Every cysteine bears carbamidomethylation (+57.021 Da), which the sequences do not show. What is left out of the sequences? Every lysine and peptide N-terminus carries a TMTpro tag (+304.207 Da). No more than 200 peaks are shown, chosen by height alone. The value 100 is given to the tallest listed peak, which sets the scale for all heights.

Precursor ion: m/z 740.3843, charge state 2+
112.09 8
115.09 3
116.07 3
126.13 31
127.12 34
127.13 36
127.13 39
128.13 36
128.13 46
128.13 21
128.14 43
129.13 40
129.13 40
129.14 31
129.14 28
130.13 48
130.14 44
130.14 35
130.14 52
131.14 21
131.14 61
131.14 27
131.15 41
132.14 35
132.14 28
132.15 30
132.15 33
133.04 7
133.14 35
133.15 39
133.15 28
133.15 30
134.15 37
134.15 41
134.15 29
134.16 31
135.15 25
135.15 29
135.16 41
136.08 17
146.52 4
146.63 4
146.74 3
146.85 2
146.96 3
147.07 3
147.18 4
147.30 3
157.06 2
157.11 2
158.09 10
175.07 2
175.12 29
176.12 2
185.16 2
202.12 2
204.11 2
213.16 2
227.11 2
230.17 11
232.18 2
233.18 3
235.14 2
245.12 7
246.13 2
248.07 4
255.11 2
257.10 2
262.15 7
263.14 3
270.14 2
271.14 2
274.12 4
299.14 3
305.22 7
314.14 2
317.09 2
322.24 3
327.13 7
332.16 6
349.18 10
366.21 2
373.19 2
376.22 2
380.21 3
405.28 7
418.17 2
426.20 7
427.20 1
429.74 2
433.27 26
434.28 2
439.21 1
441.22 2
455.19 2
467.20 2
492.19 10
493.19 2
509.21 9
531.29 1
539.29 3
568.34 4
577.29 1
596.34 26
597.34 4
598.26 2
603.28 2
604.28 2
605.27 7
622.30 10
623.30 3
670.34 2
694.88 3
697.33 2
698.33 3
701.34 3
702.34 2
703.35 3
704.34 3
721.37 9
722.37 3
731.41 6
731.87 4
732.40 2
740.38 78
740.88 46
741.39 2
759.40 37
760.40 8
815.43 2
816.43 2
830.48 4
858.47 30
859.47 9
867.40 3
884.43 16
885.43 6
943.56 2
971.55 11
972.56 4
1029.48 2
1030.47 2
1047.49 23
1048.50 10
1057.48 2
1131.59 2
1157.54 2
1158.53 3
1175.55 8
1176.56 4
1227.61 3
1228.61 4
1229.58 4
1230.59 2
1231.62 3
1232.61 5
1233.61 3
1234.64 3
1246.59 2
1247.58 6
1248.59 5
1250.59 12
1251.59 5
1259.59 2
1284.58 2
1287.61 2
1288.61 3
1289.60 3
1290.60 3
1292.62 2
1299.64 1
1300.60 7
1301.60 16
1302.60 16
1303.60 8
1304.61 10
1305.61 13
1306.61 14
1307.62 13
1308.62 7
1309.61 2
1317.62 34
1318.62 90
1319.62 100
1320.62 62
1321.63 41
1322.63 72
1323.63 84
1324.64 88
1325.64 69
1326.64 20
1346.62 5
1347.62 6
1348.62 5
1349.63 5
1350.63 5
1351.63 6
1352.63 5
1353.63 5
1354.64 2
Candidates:
1. QYYVLCSSR: near certain
Elemental formula: C59[13C]7H103N15[15N]2O19S
Calculated monoisotopic mass: 1478.7512 Da
Error: +1.9 ppm
Marked peaks:
740.38  prec 2+
131.14  reporter ion
130.14  reporter ion
130.13  reporter ion
740.88  prec 2+ isotope
128.13  reporter ion
130.14  reporter ion
128.14  reporter ion
135.16  reporter ion
131.15  reporter ion
134.15  reporter ion
129.13  reporter ion
129.13  reporter ion
127.13  reporter ion
133.15  reporter ion
759.40  b3
134.15  reporter ion
128.13  reporter ion
127.13  reporter ion
133.14  reporter ion
130.14  reporter ion
132.14  reporter ion
127.12  reporter ion
132.15  reporter ion
134.16  reporter ion
126.13  reporter ion
129.14  reporter ion
133.15  reporter ion
858.47  b4
132.15  reporter ion
135.15  reporter ion
134.15  reporter ion
175.12  y1
133.15  reporter ion
132.14  reporter ion
129.14  reporter ion
131.14  reporter ion
596.34  b2
433.27  b1
135.15  reporter ion
1047.49  y8
128.13  reporter ion
131.14  reporter ion
136.08  immonium Y
884.43  y7
971.55  b5
622.30  y5
1048.50  y8 isotope
158.09  y1-NH3
492.19  y4-NH3
349.18  y3
509.21  y4
721.37  y6
859.47  b4 isotope
760.40  b3 isotope
112.09  immonium R-NH3
305.22  whole tag
426.20  internal-YYV
605.27  y5-NH3
262.15  y2
245.12  y2-NH3
405.28  a1
133.04  immonium C(cam)
332.16  y3-NH3
731.41  a3
885.43  y7 isotope
597.34  b2 isotope
568.34  a2
830.48  a4
731.87  prec-NH3 2+
972.56  b5 isotope
704.34  y6-NH3
867.40  y7-NH3
539.29  internal-YYVL
703.35  y6-H2O
623.30  y5 isotope
722.37  y6 isotope
1131.59  b6
741.39  prec 2+ 2nd isotope
1029.48  y8-H2O
373.19  internal-VLC
376.22  internal-YVL
157.11  y1-H2O
255.11  y4 2+
434.28  b1 isotope
246.13  y2-NH3 isotope
176.12  y1 isotope
943.56  a5
493.19  y4-NH3 isotope
1030.47  y8-NH3
427.20  internal-YYV isotope

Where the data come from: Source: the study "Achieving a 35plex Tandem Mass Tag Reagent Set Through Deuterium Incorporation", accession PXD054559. The sample analysed here came from Homo sapiens. Recorded for this sample: material: cells. Enzymatic digestion was performed using trypsin. Peptides were fragmented with HCD.